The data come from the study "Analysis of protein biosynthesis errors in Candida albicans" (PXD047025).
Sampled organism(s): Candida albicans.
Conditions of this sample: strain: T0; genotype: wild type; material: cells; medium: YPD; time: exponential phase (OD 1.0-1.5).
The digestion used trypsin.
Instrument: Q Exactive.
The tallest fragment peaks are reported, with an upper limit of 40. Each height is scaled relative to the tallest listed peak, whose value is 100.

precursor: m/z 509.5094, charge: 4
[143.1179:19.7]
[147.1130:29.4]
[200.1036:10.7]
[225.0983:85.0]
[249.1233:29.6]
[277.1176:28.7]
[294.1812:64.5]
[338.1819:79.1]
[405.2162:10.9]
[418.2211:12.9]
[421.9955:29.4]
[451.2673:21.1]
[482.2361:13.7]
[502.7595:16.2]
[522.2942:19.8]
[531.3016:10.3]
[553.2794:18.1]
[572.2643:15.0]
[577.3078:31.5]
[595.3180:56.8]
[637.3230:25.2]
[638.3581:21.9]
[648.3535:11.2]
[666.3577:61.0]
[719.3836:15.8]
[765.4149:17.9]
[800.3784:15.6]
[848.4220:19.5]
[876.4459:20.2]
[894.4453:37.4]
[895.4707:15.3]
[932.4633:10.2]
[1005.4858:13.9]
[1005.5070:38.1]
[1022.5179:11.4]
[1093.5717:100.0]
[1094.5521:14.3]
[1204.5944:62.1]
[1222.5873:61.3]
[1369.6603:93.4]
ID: SHILSGAFEAQEKDVEFK (0.99)
Chemical formula: C91H139N23O30; Calculated mass: 2034.0058 Da; Share of listed intensity explained: 73%; Protein match: Large ribosomal subunit protein mL46 (CAALFM_C500820WA, Q59X93); Position in protein: 240-257; Measured neutral mass: 2034.008 Da
What each peak is:
  1369.6603 y11
  225.0983 b2
  338.1819 b3
  294.1812 y2
  1204.5944 y10-H2O
  1222.5873 y10
  666.3577 b7
  595.3180 b6
  894.4453 y7
  577.3078 b6-H2O
  249.1233 internal FE-CO
  147.1130 y1
  277.1176 internal FE
  637.3230 y5
  638.3581 a7
  451.2673 b4
  876.4459 y7-H2O
  522.2942 y4
  765.4149 y6
  502.7595 y8-H2O^2+
  1005.4858 y8-NH3
  1022.5179 y8
  648.3535 b7-H2O
  405.2162 y3-H2O
  200.1036 internal AQ